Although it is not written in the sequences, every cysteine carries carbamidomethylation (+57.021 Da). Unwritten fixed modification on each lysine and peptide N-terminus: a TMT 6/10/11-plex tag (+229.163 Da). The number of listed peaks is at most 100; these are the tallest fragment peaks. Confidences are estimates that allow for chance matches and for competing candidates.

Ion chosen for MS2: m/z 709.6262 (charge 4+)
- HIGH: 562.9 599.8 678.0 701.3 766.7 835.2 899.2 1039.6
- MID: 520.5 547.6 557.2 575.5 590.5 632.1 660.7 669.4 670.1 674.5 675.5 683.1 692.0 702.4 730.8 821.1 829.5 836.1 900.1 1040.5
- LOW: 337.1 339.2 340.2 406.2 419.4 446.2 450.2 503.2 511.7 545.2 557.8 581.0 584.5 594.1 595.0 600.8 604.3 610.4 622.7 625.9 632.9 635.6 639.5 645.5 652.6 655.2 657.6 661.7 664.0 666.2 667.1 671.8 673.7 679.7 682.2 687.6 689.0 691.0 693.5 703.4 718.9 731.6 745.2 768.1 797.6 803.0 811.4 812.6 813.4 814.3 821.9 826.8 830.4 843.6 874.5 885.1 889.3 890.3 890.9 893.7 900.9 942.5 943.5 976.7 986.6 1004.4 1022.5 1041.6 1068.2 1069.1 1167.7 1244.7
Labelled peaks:
y5+	503.2
y10++	520.5
b13+++	557.2
b14+++	599.8
y6+	604.3
b15+++	632.1
b16+++	670.1
b10++	674.5
y7+	701.3
y7+ isotope	702.4
b12++	766.7
y8+	829.5
y8+ isotope	830.4
b13++	835.2
b14++	899.2
y9+	942.5
y10+	1039.6
y10+ isotope	1040.5
b17++	1068.2
Peptide call: QGHREPVQGEIAHQPLQPTGPSSR, probability 0.99
PTMs: only the fixed ones | Molecular formula: C118[13C]4H196N39[15N]O38 | Calculated monoisotopic mass: 2834.4739 Da | Matched intensity: 59% | Cleavages seen: 9 of 23 | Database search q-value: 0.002 | Source protein: Histidine-rich calcium-binding protein (Hrc, Q9WVE4) | Location: 495-518 | Species: Mus musculus | Order not fixed by the main ion series: Q1-E10, I11-A12, G20-R24

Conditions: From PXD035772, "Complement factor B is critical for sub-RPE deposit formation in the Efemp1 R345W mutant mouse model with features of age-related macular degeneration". The sample derives from Mus musculus. Digestion protease: trypsin. Instrument used: Orbitrap Fusion Lumos. Fragmentation used: CID. Fragment m/z values are accurate only to about 0.5.